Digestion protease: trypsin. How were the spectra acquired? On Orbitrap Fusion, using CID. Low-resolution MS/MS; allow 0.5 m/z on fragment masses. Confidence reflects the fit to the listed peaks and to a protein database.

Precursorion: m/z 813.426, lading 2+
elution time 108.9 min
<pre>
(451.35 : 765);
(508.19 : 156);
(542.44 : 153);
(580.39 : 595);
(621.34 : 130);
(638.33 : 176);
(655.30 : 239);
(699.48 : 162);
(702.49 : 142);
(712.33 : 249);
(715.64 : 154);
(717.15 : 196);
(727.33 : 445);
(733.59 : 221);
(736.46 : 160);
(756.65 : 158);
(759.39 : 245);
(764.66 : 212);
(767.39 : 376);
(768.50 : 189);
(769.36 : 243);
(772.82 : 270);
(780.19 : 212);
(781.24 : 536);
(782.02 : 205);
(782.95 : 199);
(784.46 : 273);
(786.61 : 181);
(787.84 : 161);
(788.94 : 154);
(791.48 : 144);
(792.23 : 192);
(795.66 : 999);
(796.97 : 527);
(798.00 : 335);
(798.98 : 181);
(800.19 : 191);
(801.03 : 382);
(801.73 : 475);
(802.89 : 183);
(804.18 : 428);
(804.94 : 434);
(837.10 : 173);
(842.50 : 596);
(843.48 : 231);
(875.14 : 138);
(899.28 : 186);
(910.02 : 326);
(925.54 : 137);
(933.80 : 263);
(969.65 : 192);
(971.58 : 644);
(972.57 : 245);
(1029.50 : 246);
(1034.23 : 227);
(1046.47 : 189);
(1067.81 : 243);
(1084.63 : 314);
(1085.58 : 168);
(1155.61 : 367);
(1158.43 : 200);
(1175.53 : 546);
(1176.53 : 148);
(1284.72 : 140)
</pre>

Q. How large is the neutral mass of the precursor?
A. By the relation M = (m/z − 1.00728) × 2, M is 1624.837 Da.

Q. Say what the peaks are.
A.
ion	m/z
y1	451.35
y2	580.39
y3	727.33
y4	842.50
y5	971.58
y6	1084.63
y7	1155.61
y8	1284.72
y9^2+	699.48
y10^2+	756.65
b5	542.44
b6	655.30
b7	784.46
b9	1046.47
b10	1175.53
b6-17	638.33
b7-17	767.39
b9-17	1029.50
b10-17	1158.43
parent-18^2+	804.18
b7-17 isotope	768.50
y4 isotope	843.48
y5 isotope	972.57
y6 isotope	1085.58
b10 isotope	1176.53

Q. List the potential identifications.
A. NNLEALEDFEK[TMTpro] - 99%

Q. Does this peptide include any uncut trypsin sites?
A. No, none.